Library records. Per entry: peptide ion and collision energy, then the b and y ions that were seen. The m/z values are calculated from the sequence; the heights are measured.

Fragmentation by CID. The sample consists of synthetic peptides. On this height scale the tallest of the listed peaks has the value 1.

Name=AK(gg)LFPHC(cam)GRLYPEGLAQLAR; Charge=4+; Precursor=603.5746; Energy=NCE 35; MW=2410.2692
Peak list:
175.119:0.02 y(1)
244.153:0.04 y(4)^2
246.156:0.09 y(2)
279.672:0.05 y(5)^2
314.182:0.08 b(2)
336.197:0.04 b(5)^2
342.504:0.02 b(8)^3
359.240:0.27 y(3)
364.724:0.03 y(7)^2
394.538:0.02 b(9)^3
404.727:0.08 b(6)^2
427.266:0.06 b(3)
429.246:0.02 y(8)^2
432.233:0.02 b(10)^3
462.933:0.01 y(12)^3
477.772:0.09 y(9)^2
481.940:0.02 y(13)^3
484.742:0.04 b(7)^2
487.299:0.70 y(4)
513.253:0.03 b(8)^2
518.938:0.08 b(12)^3
535.284:0.01 y(14)^3
558.336:0.80 y(5)
559.304:0.26 y(10)^2
561.952:0.47 b(13)^3
574.335:0.10 b(4)
580.970:0.86 y(15)^3
591.303:0.05 b(9)^2
613.321:0.65 y(16)^3
615.846:0.02 y(11)^2
618.654:0.32 b(15)^3
642.333:0.23 b(16)^3
647.846:0.08 b(10)^2
662.344:0.21 y(17)^3
671.388:0.11 b(5)
685.019:0.12 b(17)^3
693.896:0.02 y(12)^2
700.039:1.00 y(18)^3
722.407:0.17 y(13)^2
728.441:0.23 y(7)
729.377:0.30 b(11)^2
746.393:0.06 b(19)^3
777.904:0.02 b(12)^2
780.751:0.12 y(19)^3
802.422:0.23 y(14)^2
808.446:0.02 b(6)
842.425:0.29 b(13)^2
857.484:0.06 y(8)
870.952:0.44 y(15)^2
919.478:0.23 y(16)^2
927.478:0.26 b(15)^2
954.537:0.07 y(9)
962.996:0.09 b(16)^2
993.012:0.01 y(17)^2
1027.025:0.09 b(17)^2
1457.747:0.01 b(11)

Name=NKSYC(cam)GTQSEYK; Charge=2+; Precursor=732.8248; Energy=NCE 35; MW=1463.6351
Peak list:
243.145:0.10 b(2)
310.176:0.23 y(2)
330.177:0.13 b(3)
355.650:0.02 b(6)^2
486.708:0.08 y(8)^2
493.241:0.10 b(4)
526.251:0.16 y(4)
568.240:0.03 y(9)^2
611.756:0.05 y(10)^2
653.271:0.10 b(5)
654.309:0.10 y(5)
675.803:0.18 y(11)^2
710.293:0.18 b(6)
755.357:0.03 y(6)
811.340:0.03 b(7)
812.378:0.21 y(7)
939.399:0.03 b(8)
972.409:0.26 y(8)
1026.431:0.05 b(9)
1135.472:0.54 y(9)
1155.474:0.25 b(10)
1222.505:1.00 y(10)
1318.537:0.11 b(11)

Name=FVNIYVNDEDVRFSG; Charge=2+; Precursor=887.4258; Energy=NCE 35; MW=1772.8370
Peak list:
310.140:0.06 y(3)
361.187:0.21 b(3)
466.241:0.60 y(4)
474.271:0.20 b(4)
565.309:0.23 y(5)
637.334:0.23 b(5)
650.794:0.03 y(11)^2
680.336:0.17 y(6)
732.859:0.40 b(12)^2
736.403:0.33 b(6)
764.357:0.15 y(13)^2
806.394:0.41 b(13)^2
809.379:0.17 y(7)
813.892:0.03 y(14)^2
850.446:0.66 b(7)
924.406:0.22 y(8)
965.473:0.07 b(8)
1038.449:0.98 y(9)
1094.515:0.08 b(9)
1137.517:0.78 y(10)
1209.542:0.15 b(10)
1300.580:1.00 y(11)
1308.611:0.39 b(11)
1413.664:0.10 y(12)
1464.712:0.23 b(12)
1527.707:0.10 y(13)

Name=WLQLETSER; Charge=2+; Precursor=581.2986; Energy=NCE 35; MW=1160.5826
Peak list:
175.119:0.05 y(1)
246.624:0.02 y(4)^2
300.171:0.30 b(2)
304.162:0.05 y(2)
311.146:0.01 y(5)^2
391.194:0.17 y(3)
428.229:0.31 b(3)
431.717:0.18 y(7)^2
488.259:0.04 y(8)^2
492.241:0.35 y(4)
541.313:0.26 b(4)
621.284:0.40 y(5)
670.356:0.14 b(5)
734.368:0.62 y(6)
771.404:0.07 b(6)
858.436:0.02 b(7)
862.427:1.00 y(7)
975.511:0.06 y(8)
987.478:0.05 b(8)

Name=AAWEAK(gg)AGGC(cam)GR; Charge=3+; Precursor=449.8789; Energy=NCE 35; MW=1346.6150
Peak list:
143.081:0.05 b(2)
175.119:0.01 y(1)
196.589:0.01 y(3)^2
225.100:0.02 y(4)^2
232.140:0.03 y(2)
253.611:0.07 y(5)^2
289.129:0.11 y(6)^2
329.161:0.07 b(3)
386.193:0.16 b(6)^2
392.171:0.05 y(3)
410.198:0.19 y(7)^2
421.711:0.15 b(7)^2
458.203:0.06 b(4)
478.733:0.18 b(9)^2
506.214:0.38 y(5)
510.238:0.21 y(9)^2
529.241:0.12 b(5)
558.748:0.02 b(10)^2
577.251:0.26 y(6)
603.278:1.00 y(10)^2
638.796:0.07 y(11)^2
771.378:0.05 b(6)
842.416:0.02 b(7)

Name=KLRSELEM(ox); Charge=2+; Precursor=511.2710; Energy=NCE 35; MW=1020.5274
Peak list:
166.053:0.35 y(1)
242.186:0.02 b(2)
243.163:0.04 b(4)^2
295.096:0.10 y(2)
307.685:0.01 b(5)^2
364.227:0.10 b(6)^2
390.681:0.02 y(6)^2
398.287:0.14 b(3)
408.180:0.11 y(3)
428.748:1.00 b(7)^2
447.223:0.02 y(7)^2
485.319:0.03 b(4)
614.362:0.27 b(5)
624.255:0.05 y(5)
727.446:0.54 b(6)
780.356:0.18 y(6)
856.489:0.99 b(7)
893.440:0.27 y(7)

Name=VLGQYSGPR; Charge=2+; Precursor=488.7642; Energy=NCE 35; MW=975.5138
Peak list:
213.160:0.22 b(2)
270.181:0.02 b(3)
272.172:0.02 y(2)
329.193:0.09 y(3)
382.688:0.03 y(7)^2
398.240:0.06 b(4)
416.225:0.13 y(4)
439.230:0.14 y(8)^2
561.303:0.05 b(5)
579.289:0.21 y(5)
648.335:0.03 b(6)
707.347:0.05 y(6)
764.369:1.00 y(7)
877.453:0.04 y(8)

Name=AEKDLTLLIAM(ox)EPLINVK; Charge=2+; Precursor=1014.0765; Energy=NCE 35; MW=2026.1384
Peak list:
360.224:0.14 y(3)
444.209:0.05 b(4)
473.308:0.05 y(4)
557.293:0.10 b(5)
572.326:0.01 y(10)^2
586.392:0.03 y(5)
658.341:0.09 b(6)
683.445:0.37 y(6)
685.410:0.02 y(12)^2
721.384:0.01 b(13)^2
735.934:0.03 y(13)^2
771.425:0.27 b(7)
777.926:0.02 b(14)^2
792.476:0.02 y(14)^2
812.488:0.23 y(7)
834.468:0.01 b(15)^2
849.989:0.02 y(15)^2
884.509:0.55 b(8)
891.490:0.04 b(16)^2
914.037:0.13 y(16)^2
941.024:0.14 b(17)^2
959.523:0.46 y(8)
978.558:0.02 y(17)^2
997.593:0.80 b(9)
1030.560:1.00 y(9)
1068.630:0.34 b(10)
1143.644:0.94 y(10)
1215.665:0.16 b(11)
1256.728:0.57 y(11)
1344.708:0.30 b(12)
1369.812:0.26 y(12)
1441.761:0.01 b(13)
1470.860:0.21 y(13)
1554.845:0.09 b(14)
1583.944:0.09 y(14)
1667.929:0.47 b(15)
1698.971:0.07 y(15)
1781.972:0.06 b(16)
1881.040:0.02 b(17)